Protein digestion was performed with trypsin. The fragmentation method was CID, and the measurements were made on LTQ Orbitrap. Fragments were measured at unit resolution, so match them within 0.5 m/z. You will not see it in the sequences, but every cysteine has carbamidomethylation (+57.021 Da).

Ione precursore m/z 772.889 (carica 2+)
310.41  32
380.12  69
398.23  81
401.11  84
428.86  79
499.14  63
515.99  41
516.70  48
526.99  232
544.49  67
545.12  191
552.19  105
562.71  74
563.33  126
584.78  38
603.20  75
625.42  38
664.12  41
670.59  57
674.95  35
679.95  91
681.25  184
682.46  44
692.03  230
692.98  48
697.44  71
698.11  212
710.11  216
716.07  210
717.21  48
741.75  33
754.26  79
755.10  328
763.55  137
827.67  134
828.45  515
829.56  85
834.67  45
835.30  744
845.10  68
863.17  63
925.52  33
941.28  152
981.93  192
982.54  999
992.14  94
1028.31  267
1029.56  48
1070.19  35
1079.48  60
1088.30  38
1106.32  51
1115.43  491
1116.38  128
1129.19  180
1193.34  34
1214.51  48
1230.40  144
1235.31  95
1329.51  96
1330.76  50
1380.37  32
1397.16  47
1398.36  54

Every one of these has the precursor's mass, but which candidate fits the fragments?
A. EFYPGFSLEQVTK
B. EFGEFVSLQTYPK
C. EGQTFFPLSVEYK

Answer: C
b and y ions matched to peaks: 6 for A, 1 for B and 12 for C.

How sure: 0.99
Annotation: 545.12 b_5-H2O | 563.33 b_5 | 679.95 y_11++ | 692.03 b_6-H2O | 710.11 b_6 | 763.55 precursor-H2O++ | 835.30 y_7 | 982.54 y_8 | 1088.30 b_10-H2O | 1106.32 b_10 | 1129.19 y_9 | 1230.40 y_10 | 1235.31 b_11 | 1380.37 b_12-H2O